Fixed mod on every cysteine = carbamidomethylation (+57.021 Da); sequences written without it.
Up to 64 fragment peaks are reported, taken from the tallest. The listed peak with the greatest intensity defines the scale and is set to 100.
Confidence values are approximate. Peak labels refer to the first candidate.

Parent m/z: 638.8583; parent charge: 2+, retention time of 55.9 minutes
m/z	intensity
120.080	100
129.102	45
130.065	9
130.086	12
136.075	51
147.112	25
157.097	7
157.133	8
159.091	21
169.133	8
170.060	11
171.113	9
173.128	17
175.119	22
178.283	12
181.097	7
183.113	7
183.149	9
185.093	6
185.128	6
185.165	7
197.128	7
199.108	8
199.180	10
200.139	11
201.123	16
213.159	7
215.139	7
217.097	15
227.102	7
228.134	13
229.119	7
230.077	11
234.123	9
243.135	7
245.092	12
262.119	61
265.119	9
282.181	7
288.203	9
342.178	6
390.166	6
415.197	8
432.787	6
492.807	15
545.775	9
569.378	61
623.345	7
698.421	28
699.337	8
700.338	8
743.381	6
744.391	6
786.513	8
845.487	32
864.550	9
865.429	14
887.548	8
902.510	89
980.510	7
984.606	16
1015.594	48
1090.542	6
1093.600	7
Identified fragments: {"y(1)": 175.119, "y(2)": 288.203, "y(5)": 569.378, "y(6)": 698.421, "y(7)": 845.487, "y(8)": 902.510, "y(9)": 1015.594, "b(2)": 262.119, "b(2)-NH3": 245.092, "b(4)-NH3": 415.197, "a(2)": 234.123, "int(AI-CO)": 157.133, "int(LG)": 171.113, "int(AI)": 185.128, "int(EP-CO)": 199.108, "int(NL-CO)": 200.139, "int(EP)": 227.102, "int(NL)": 228.134, "int(PAI)": 282.181, "immonium F": 120.080}
Proposed peptides: {"FNLGFEPAIIR": "99%"}
Chemical formula: C61H93N15O15
Calculated monoisotopic mass: 1275.6976 Da
Mass error: +3.5 ppm
Share of listed intensity explained: 52%
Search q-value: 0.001
Neutral mass: 1275.702 Da

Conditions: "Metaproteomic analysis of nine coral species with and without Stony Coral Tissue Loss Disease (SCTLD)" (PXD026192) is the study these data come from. enzyme=trypsin. The peptides were measured on Orbitrap Fusion Lumos.